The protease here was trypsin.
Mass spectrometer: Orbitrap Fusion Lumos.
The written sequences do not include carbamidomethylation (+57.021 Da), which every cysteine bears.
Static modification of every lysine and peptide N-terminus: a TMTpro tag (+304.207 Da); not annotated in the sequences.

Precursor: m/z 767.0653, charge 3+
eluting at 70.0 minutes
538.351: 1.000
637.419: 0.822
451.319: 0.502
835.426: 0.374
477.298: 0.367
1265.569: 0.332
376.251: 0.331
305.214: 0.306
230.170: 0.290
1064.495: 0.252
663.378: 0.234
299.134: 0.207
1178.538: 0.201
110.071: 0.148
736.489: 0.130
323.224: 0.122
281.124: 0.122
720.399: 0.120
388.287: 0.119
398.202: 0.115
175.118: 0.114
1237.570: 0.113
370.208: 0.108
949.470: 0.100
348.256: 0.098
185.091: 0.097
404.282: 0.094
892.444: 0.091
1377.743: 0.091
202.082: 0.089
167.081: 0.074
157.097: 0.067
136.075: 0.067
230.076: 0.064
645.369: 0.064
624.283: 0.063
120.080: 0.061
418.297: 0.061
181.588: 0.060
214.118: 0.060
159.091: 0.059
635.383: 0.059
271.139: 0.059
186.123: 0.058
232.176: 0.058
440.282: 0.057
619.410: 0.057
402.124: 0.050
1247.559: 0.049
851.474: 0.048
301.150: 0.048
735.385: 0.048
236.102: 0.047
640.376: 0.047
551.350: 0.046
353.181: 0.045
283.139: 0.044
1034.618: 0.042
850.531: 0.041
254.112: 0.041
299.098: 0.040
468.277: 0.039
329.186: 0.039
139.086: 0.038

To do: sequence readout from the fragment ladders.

The precursor m/z of 767.0653 at charge 3+ translates to a neutral mass of 2298.174 Da.

In the y series, reading runs from the C-terminus and begins at water plus a proton (19.018):
y1 451.319: +432.301 = K(+304.21)
y2 538.351: +87.032 = S
y3 637.419: +99.068 = V
y4 736.489: +99.070 = V
y5 850.531: +114.042 = N
y7 1034.618: +184.087 = a gap consistent with P + S
Remainder from the last y ion to MH+: 1264.56 = a stretch of undetermined residues

b ions read from the N-terminal end; the starting point is a proton (1.007):
b1 376.251: +375.244 = A with the terminal +304.21
b2 477.298: +101.047 = T
b3 663.378: +186.080 = W
b4 720.399: +57.021 = G
b5 835.426: +115.027 = D
b6 892.444: +57.018 = G
b7 949.470: +57.026 = G
b8 1064.495: +115.025 = D
b9 1178.538: +114.043 = N
b10 1265.569: +87.031 = S

These singly charged ions give only part of the sequence: ATWGDGGDNS{184.087}NVVSK.

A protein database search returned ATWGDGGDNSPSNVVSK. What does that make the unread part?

184.087 = PS (calculated 184.085)
Calculated mass 2298.174 Da; observed 2298.174 Da.

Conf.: very high, 99%
Matched peaks:
| m/z | ion |
|---|---|
| 451.319 | y1 |
| 538.351 | y2 |
| 637.419 | y3 |
| 736.489 | y4 |
| 850.531 | y5 |
| 1034.618 | y7 |
| 376.251 | b1 |
| 477.298 | b2 |
| 663.378 | b3 |
| 720.399 | b4 |
| 835.426 | b5 |
| 892.444 | b6 |
| 949.470 | b7 |
| 1064.495 | b8 |
| 1178.538 | b9 |
| 1265.569 | b10 |
| 619.410 | y3-H2O |
| 645.369 | b3-H2O |
| 1247.559 | b10-H2O |
| 348.256 | a1 |
| 635.383 | a3 |
| 1237.570 | a10 |
| 157.097 | internal SP-CO |
| 167.081 | internal SP-H2O |
| 185.091 | internal SP |
| 186.123 | internal NV-CO |
| 202.082 | internal NS |
| 214.118 | internal NV |
| 230.076 | internal DN |
| 281.124 | internal NSP-H2O |
| 283.139 | internal SNV-H2O |
| 299.134 | internal NSP |
| 301.150 | internal SNV |
| 398.202 | internal PSNV |
| 159.091 | immonium W |
| 305.214 | intact tag |